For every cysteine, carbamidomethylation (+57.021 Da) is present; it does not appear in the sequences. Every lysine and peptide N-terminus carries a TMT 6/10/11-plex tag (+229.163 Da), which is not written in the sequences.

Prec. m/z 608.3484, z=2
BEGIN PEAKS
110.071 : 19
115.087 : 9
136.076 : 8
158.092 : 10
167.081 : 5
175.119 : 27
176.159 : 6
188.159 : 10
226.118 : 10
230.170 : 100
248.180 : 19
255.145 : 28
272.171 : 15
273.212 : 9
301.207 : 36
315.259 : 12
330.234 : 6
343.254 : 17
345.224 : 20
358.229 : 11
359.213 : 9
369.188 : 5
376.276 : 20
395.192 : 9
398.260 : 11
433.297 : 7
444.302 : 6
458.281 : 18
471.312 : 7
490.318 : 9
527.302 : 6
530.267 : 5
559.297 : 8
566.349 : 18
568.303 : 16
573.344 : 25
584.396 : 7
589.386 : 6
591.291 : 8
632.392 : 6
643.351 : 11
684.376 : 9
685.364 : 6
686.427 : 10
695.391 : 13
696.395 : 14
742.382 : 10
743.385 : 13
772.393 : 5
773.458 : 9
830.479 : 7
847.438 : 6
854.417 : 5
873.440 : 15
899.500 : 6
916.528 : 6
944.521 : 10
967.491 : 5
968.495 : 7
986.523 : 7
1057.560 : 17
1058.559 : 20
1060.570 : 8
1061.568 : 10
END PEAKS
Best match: LTELSGNPR
How sure: almost certain
PTMs: only the fixed ones
Precursor mass error: +0.0 ppm
Intensity explained: 40%
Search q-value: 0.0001
Order not fixed by the main ion series: none
Peak identities: 158.092 = y1-NH3, 175.119 = y1, 230.170 = tag ion, 255.145 = y2-NH3, 272.171 = y2, 315.259 = a1, 343.254 = b1, 369.188 = y3-NH3, 444.302 = b2, 530.267 = y5, 573.344 = b3, 643.351 = y6, 686.427 = b4, 772.393 = y7, 773.458 = b5, 830.479 = b6, 873.440 = y8, 916.528 = a7, 944.521 = b7
Probably co-isolated: APPAEASPQGPQDLGR, charge 3, m/z 607.32; its peaks: 345.224 = y3, 398.260 = b2, 566.349 = b4, 685.364 = y6, 695.391 = b5, 742.382 = y7, 967.491 = y9

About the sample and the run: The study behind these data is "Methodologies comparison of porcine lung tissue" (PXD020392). Source species: Sus scrofa domesticus. Cleavage enzyme: trypsin. Peptides were fragmented with HCD and the spectra were recorded on Orbitrap Fusion Lumos.